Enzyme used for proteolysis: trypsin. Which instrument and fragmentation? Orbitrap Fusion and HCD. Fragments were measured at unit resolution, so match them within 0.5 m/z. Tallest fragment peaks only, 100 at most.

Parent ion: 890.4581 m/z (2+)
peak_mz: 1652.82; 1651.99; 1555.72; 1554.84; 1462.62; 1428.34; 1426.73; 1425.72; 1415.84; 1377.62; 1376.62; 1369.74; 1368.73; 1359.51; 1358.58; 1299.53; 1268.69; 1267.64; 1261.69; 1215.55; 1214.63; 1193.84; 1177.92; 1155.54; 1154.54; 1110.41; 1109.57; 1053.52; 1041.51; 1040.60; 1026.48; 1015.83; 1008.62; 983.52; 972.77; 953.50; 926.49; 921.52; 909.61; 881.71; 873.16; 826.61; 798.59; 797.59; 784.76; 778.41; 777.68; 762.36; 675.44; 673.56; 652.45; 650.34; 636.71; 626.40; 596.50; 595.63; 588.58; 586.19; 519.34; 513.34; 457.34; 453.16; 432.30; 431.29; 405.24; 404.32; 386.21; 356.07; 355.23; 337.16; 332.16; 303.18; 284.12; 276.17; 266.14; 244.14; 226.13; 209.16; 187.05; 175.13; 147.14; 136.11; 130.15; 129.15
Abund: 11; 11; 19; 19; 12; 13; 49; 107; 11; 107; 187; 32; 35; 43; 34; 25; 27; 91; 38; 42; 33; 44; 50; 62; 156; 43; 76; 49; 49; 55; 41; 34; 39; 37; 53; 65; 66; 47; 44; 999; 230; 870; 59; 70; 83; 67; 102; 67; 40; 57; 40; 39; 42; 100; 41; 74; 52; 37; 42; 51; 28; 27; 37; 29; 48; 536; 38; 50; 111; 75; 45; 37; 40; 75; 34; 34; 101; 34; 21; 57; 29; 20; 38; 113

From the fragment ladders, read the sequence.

For precursor m/z 890.4581 and charge 2+: neutral mass 1778.902 Da.

y series read C-terminus first; origin at water plus a proton (19.018):
y1 147.14: +128.12 = K/Q
y2 303.18: +156.04 = R
y3 404.32: +101.14 = T
y4 519.34: +115.02 = D
y5 650.34: +131.00 = M
y? 953.50: +303.16 = tentatively F + R, or M(+15.99) + R, order unknown
y? 1040.60: +87.10 = S
y? 1154.54: +113.94 = N
y? 1267.64: +113.10 = L/I
y? 1368.73: +101.09 = T
y? 1425.72: +56.99 = G
y? 1554.84: +129.12 = E
Difference between MH+ and the last y ion: 225.07 = tentatively K/Q + P, order unknown

b ladder as read from the N-terminus, with a proton (1.007) as the base:
b2 226.13: +225.12 = tentatively K/Q + P, order unknown
b3 355.23: +129.10 = E
b5 513.34: +158.11 = tentatively A + S, or G + T, order unknown
b6 626.40: +113.06 = L/I
b? 926.49: +300.09 = tentatively H + Y, or N + W, order unknown
b? 983.52: +57.03 = G
b? 1261.69: +278.17 = tentatively D + Y, or F + M, or M + M(+15.99), order unknown
b? 1376.62: +114.93 = D
Spacing between the final b ion and MH+ minus water: 385.28 = an unread stretch

The complement of y 953.50 lies 99.07 from b 926.49: V
The complement of y 650.34 lies 147.06 from b 983.52: F

Combined: <gap 225.12>EGTLNSVGFMDTR(K/Q). These steps give only the mass of each gap. L = Leu or Ile.

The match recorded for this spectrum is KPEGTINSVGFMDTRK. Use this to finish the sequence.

- KP: calculated 225.148, observed 225.12
Calculated mass 1778.899 Da; observed 1778.902 Da.

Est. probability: 99%
Annotation: 147.14 (y1), 303.18 (y2), 404.32 (y3), 519.34 (y4), 650.34 (y5), 953.50 (y8), 1040.60 (y9), 1154.54 (y10), 1267.64 (y11), 1368.73 (y12), 1425.72 (y13), 1554.84 (y14), 777.68 (y14^2), 826.61 (y15^2), 226.13 (b2), 355.23 (b3), 513.34 (b5), 626.40 (b6), 926.49 (b9), 983.52 (b10), 1261.69 (b12), 1376.62 (b13), 129.15 (y1-H2O), 386.21 (y3-H2O), 209.16 (b2-NH3), 337.16 (b3-H2O), 909.61 (b9-NH3), 1358.58 (b13-H2O), 881.71 (p-H2O^2), 405.24 (y3 13C), 1155.54 (y10 13C), 1268.69 (y11 13C), 1369.74 (y12 13C), 1377.62 (b13 13C), 1426.73 (y13 13C), 1555.72 (y14 13C)